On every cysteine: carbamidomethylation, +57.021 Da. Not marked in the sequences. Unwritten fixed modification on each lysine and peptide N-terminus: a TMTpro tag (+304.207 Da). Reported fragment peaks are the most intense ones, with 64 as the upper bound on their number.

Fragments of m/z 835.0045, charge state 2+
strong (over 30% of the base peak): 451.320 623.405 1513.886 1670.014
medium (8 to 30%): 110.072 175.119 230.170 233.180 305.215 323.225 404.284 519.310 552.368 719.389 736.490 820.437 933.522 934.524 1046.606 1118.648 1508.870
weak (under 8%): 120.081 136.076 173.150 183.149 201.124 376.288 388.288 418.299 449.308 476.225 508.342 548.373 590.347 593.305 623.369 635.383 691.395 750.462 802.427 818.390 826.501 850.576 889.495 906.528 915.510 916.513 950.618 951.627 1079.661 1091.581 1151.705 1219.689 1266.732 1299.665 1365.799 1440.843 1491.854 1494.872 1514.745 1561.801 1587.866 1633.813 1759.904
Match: DGELTLATIK [more likely than not] or DGLETLATIK [less likely]
These differ by one swap of neighbours.
Assignments (best match):
305.22 → whole tag
451.32 → y(1)
691.40 → a(4)
719.39 → b(4)
736.49 → y(4)
802.43 → b(5)-H2O
820.44 → b(5)
915.51 → b(6)-H2O
933.52 → b(6)
950.62 → y(6)
951.63 → y(6) 13C

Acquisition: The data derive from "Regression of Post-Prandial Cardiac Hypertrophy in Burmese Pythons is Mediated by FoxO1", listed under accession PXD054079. Organism of origin: Python bivittatus. Experimental condition: material: heart ventricle tissue; mixed: pooled feeding timepoints (TMT multiplex). The proteins had been digested by trypsin. Instrument of acquisition: Q Exactive HF-X. These are deconvoluted peaks, so an ion of higher charge, the precursor included, can appear at its 1+ m/z.